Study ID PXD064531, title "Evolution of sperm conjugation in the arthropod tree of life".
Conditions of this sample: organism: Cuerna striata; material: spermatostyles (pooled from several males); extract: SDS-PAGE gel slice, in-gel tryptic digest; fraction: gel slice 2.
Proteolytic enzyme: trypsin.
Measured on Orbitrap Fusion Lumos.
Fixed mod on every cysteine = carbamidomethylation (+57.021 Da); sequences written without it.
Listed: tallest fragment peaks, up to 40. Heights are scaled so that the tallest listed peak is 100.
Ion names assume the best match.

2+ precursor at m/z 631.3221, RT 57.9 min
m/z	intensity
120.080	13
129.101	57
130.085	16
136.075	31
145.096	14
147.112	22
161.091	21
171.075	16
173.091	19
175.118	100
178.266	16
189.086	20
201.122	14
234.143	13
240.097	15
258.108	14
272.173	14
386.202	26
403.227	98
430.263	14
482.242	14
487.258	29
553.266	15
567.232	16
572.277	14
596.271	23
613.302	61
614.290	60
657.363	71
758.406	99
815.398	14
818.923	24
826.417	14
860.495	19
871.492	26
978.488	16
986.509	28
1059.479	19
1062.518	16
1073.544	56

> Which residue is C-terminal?
Residue: arginine (R).

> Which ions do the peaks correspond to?
161.091 (a2); 171.075 (b2-H2O); 175.118 (y1); 189.086 (b2); 258.108 (b3-H2O); 272.173 (y2); 487.258 (y5); 657.363 (y7); 758.406 (y8); 871.492 (y9); 986.509 (y10); 1073.544 (y11)

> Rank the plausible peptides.
STSDLTGLTGGPR
Chance of being right: 99%

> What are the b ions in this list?
b2.

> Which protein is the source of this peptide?
Serpin domain-containing protein (g.11100, A0A1B6EN40, Cuerna arida), residues 334 to 346.

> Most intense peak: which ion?
Peak m/z 175.118 -> y1: the last residue (R), charge 1+.